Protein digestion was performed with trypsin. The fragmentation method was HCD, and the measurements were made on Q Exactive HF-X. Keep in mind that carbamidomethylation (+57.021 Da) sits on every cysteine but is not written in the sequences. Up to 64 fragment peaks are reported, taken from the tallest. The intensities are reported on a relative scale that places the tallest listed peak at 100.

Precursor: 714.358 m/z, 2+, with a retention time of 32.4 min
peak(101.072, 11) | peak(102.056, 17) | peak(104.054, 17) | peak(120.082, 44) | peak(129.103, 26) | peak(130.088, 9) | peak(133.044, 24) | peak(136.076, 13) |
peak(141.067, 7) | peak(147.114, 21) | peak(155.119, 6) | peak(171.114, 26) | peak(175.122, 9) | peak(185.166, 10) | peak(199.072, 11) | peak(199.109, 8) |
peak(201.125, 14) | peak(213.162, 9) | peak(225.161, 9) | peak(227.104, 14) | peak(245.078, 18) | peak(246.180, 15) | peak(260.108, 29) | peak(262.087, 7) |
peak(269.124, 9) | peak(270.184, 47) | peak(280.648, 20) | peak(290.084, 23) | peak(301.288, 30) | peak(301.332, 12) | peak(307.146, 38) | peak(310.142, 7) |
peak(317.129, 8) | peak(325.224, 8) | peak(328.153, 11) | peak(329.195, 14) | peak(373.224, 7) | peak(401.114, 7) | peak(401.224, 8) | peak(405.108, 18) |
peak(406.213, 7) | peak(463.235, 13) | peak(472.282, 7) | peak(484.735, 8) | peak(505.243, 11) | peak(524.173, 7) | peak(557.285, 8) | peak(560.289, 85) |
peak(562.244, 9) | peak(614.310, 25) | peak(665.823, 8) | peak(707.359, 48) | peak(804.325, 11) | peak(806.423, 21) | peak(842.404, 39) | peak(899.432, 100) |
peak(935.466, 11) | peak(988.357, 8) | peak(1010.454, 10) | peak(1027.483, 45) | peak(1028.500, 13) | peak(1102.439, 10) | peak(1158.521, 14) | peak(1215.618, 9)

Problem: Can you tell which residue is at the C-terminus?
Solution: Arginine [R].

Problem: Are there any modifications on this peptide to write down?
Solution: No, none.

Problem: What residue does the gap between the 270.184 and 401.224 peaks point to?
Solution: Difference 131.040, in line with methionine (M) (residue mass 131.040).

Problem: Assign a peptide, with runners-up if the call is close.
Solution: LGVMQGPMGPMGPR - 0.99

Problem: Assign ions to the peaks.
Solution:
Q immonium: 101.072
M immonium: 104.054
b2: 171.114
y1: 175.122
b3: 270.184
internal-MQG: 317.129
y3: 329.195
b4: 401.224
y5: 557.285
y6: 614.310
y8: 842.404
y9: 899.432
y10-NH3: 1010.454
y10: 1027.483
y11: 1158.521

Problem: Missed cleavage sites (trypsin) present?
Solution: Missed cleavages: none.

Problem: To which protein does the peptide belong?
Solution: Collagen alpha-1(II) chain (COL2A1, P02458), residues 196 to 209.

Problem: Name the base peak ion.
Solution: The peak at m/z 899.432 is assigned to y9, which represents the last 9 residues (GPMGPMGPR), charge 1+.